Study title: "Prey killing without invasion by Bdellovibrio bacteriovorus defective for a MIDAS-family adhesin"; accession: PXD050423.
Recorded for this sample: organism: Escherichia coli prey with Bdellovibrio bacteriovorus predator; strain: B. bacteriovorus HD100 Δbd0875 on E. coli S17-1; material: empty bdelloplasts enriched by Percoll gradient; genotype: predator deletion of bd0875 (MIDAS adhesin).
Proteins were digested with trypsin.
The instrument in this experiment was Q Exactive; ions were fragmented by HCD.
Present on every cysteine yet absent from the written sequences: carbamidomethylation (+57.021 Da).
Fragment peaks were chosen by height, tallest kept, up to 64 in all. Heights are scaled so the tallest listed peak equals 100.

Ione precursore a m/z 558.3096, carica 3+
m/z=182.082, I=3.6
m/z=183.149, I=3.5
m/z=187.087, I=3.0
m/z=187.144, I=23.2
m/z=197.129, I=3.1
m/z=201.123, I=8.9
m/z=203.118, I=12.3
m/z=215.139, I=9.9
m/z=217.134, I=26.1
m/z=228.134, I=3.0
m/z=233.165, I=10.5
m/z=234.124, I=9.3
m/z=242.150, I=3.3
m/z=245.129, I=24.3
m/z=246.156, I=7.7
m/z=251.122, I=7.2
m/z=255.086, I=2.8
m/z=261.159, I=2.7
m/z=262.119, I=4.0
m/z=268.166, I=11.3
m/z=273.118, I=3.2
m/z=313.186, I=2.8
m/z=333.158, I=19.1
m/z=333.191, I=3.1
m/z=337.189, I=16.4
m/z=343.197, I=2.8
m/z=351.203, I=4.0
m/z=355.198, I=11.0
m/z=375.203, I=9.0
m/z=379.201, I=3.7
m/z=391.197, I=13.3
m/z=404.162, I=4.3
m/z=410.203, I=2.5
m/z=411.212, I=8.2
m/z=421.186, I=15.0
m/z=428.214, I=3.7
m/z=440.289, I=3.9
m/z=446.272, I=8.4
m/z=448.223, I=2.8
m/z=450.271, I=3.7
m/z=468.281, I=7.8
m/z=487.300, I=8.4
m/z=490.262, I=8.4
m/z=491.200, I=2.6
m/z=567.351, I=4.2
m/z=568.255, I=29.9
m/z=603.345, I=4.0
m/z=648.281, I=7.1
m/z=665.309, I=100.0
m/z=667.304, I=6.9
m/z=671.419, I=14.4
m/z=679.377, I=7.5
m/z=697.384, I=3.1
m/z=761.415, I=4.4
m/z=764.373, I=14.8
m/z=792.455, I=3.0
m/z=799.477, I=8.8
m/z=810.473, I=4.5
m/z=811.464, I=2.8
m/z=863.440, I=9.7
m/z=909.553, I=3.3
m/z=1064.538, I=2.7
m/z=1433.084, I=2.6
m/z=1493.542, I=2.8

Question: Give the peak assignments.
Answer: 421.186: y3; 568.255: y4; 665.309: y5; 333.158: y5²⁺; 764.373: y6; 863.440: y7; 215.139: b2; 343.197: b3; 697.384: b7; 810.473: b8; 273.118: y2-NH3; 404.162: y3-NH3; 648.281: y5-NH3; 197.129: b2-H2O; 679.377: b7-H2O; 792.455: b8-H2O; 187.144: a2; 201.123: int(LS); 217.134: int(PF-CO); 242.150: int(LQ); 245.129: int(PF); 268.166: int(PGL); 355.198: int(PGLS); 468.281: int(PGLSL); 567.351: int(PGLSLV)

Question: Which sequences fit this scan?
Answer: TLQPGLSLVVPFMDR (confidence 0.99)

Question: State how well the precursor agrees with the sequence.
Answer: m/z calculated: 558.3079. Resulting error: +3.1 ppm.

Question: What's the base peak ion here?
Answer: The peak at m/z 665.309 is the ion y5, which here means the last 5 residues (PFMDR), charge 1+.

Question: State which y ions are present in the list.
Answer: y3, y4, y5, y6 and y7.